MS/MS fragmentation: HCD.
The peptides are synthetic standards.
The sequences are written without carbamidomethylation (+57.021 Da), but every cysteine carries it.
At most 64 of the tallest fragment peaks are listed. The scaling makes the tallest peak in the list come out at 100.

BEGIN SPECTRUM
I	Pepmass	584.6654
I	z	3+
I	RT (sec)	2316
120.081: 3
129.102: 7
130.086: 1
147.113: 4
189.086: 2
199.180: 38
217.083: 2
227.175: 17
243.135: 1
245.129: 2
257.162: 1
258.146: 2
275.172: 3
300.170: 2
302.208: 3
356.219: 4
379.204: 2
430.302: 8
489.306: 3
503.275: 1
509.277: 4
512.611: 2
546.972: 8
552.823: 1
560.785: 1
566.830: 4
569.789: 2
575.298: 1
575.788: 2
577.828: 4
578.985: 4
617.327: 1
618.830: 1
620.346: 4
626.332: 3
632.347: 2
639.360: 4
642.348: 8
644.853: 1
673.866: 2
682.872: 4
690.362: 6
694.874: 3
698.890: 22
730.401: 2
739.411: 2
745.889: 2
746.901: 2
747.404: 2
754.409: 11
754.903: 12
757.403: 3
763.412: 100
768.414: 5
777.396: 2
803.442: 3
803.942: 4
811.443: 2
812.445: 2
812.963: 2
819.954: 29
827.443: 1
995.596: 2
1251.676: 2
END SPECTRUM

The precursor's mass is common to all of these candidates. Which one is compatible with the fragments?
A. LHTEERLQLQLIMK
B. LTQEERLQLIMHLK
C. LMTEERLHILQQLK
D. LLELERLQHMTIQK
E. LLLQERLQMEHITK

D, sequence LLELERLQHMTIQK. The b and y ions that match come to 3 for A, 5 for B, 7 for C, 19 for D and 5 for E.

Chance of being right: 0.99
Marked peaks: y_1-H2O at 129.102; y_1-NH3 at 130.086; y_1 at 147.113; a_2 at 199.180; b_2 at 227.175; int LE at 243.135; y_2-H2O at 257.162; y_2-NH3 at 258.146; y_2 at 275.172; b_3 at 356.219; y_6²⁺ at 379.204; y_4 at 489.306; y_12³⁺ at 509.277; y_13³⁺ at 546.972; b_9²⁺ at 566.830; y_9²⁺ at 577.828; precursor-NH3³⁺ at 578.985; y_5 at 620.346; b_10²⁺ at 632.347; y_10²⁺ at 642.348; b_11-H2O²⁺ at 673.866; b_11²⁺ at 682.872; y_11²⁺ at 698.890; b_12-H2O²⁺ at 730.401; b_12²⁺ at 739.411; y_12-H2O²⁺ at 754.409; y_12-NH3²⁺ at 754.903; y_6 at 757.403; y_12²⁺ at 763.412; b_13²⁺ at 803.442; b_13²⁺ iso1 at 803.942; y_13-NH3²⁺ at 811.443; y_13²⁺ at 819.954; b_8 at 995.596